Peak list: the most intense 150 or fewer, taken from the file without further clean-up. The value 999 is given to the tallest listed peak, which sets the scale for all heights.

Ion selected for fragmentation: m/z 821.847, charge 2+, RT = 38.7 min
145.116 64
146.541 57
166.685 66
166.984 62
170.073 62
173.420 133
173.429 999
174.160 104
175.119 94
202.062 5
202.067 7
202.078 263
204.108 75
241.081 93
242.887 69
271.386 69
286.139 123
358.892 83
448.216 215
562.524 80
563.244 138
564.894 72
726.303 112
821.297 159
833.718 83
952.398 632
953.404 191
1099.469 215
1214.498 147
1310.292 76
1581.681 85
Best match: EEGLDFPEYDGTDR - 99%
Calculated mass: 1641.6795 Da; Backbone bonds with an ion: 7 of 13; Protein's organism: Salmo salar; Measured neutral mass: 1641.679 Da; Order not fixed by the main ion series: E1-L4, P7-E8, G11-D13
Labelled peaks: 175.119 -> y1; 241.081 -> b2-H2O; 286.139 -> int GLD; 448.216 -> y4; 563.244 -> y5; 726.303 -> y6; 952.398 -> y8; 953.404 -> y8 iso1; 1099.469 -> y9; 1214.498 -> y10

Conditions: Proteins were digested with trypsin. Acquisition details: instrument Orbitrap Fusion, fragmentation HCD.